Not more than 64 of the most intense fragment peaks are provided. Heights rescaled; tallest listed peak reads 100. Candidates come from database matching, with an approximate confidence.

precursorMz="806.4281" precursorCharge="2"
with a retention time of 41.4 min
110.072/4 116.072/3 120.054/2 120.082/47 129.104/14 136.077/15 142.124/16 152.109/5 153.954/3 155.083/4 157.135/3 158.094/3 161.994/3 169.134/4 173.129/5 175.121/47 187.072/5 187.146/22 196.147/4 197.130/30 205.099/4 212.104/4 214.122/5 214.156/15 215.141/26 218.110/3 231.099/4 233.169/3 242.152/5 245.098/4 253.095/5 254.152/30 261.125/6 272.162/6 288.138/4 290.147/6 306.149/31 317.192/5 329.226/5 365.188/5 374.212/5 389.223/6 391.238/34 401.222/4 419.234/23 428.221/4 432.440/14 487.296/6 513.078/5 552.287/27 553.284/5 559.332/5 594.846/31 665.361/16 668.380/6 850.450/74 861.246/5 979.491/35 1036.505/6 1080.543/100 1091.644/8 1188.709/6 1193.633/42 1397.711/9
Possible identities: {"LTGFITEGQIYVDR": "99%"}
Modifications: none
Theoretical neutral mass: 1610.8304 Da
Intensity explained: 76%
Bonds covered: 11 of 13
Source protein: V-type proton ATPase subunit B, kidney isoform (ATP6V1B1, P15313)
Protein positions: 362-375
Organism: Homo sapiens
Fragment assignments: 1080.543 [y9] | 850.450 [y7] | 175.121 [y1] | 120.082 [F immonium] | 1193.633 [y10] | 979.491 [y8] | 391.238 [a4] | 306.149 [int. TGF] | 197.130 [b2-H2O] | 254.152 [b3-H2O] | 552.287 [y4] | 215.141 [b2] | 419.234 [b4] | 187.146 [a2] | 665.361 [y5] | 214.156 [int. QI-CO] | 136.077 [Y immonium] | 1397.711 [y12] | 389.223 [y3] | 272.162 [b3] | 290.147 [y2] | 242.152 [int. QI] | 187.072 [int. EG] | 428.221 [int. EGQI] | 288.138 [int. TGF-H2O] | 401.222 [b4-H2O] | 231.099 [int. TE] | 205.099 [int. GF] | 158.094 [y1-NH3]

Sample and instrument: The sample was sourced from Homo sapiens. Fragmented using HCD.